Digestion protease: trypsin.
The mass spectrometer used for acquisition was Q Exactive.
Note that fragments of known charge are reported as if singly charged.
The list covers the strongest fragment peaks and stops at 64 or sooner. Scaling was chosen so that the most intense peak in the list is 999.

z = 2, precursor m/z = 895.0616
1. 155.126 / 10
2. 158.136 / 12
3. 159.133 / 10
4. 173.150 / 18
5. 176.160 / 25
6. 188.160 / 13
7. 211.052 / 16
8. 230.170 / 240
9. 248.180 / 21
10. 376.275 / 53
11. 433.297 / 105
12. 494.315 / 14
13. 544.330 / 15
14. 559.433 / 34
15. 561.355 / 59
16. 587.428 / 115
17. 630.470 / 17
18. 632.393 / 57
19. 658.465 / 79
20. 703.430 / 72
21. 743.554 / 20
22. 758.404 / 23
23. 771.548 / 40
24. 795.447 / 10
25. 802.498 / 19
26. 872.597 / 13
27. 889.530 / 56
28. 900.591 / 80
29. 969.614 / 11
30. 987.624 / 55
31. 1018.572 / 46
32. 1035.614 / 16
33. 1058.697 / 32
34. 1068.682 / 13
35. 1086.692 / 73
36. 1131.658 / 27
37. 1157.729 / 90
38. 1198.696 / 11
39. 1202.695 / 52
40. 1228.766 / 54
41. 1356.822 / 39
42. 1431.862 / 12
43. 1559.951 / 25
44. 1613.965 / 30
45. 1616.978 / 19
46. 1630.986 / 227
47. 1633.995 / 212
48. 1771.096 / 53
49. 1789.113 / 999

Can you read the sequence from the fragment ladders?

Neutral precursor mass: 1788.109 Da, from m/z 895.0616 at charge 2+.

The y series goes from the C-terminus, and its starting value is water plus a proton (19.018):
y1 376.275: +357.257 = K(+229.16)
y2 433.297: +57.022 = G
y3 561.355: +128.058 = Q
y4 632.393: +71.038 = A
y5 703.430: +71.037 = A
y6 802.498: +99.068 = V
y7 889.530: +87.032 = S
y8 1018.572: +129.042 = E
y9 1131.658: +113.086 = L/I
y10 1202.695: +71.037 = A
From: last y ion; to: whole peptide (MH+); difference: 586.42 = K(+229.16) with the terminal +229.16

Reading from the N-terminal end, the b series starts at a proton (1.007):
b1 587.428: +586.421 = K(+229.16) with the terminal +229.16
b2 658.465: +71.037 = A
b3 771.548: +113.083 = L/I
b4 900.591: +129.043 = E
b5 987.624: +87.033 = S
b6 1086.692: +99.068 = V
b7 1157.729: +71.037 = A
b8 1228.766: +71.037 = A
b9 1356.822: +128.056 = Q
Last b -> MH+ - H2O (whole peptide): 414.28 = a gap that may be G + K(+229.16) (this step gives no order)

The matching sequence is [+229.1629]-K[+229.1629]AIESVAAQGK[+229.1629], which has a calculated mass of 1788.108 Da. Caveat: nothing in these steps tells L from I.

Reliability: 0.99
Annotation: 376.28 = y1; 433.30 = y2; 561.36 = y3; 632.39 = y4; 703.43 = y5; 802.50 = y6; 889.53 = y7; 1018.57 = y8; 1131.66 = y9; 1202.70 = y10; 587.43 = b1; 658.47 = b2; 771.55 = b3; 900.59 = b4; 987.62 = b5; 494.32 = b5++; 1086.69 = b6; 1157.73 = b7; 1228.77 = b8; 1356.82 = b9; 544.33 = y3-NH3; 969.61 = b5-H2O; 1068.68 = b6-H2O; 559.43 = a1; 630.47 = a2; 743.55 = a3; 872.60 = a4; 1058.70 = a6; 1789.11 = precursor; 230.17 = intact tag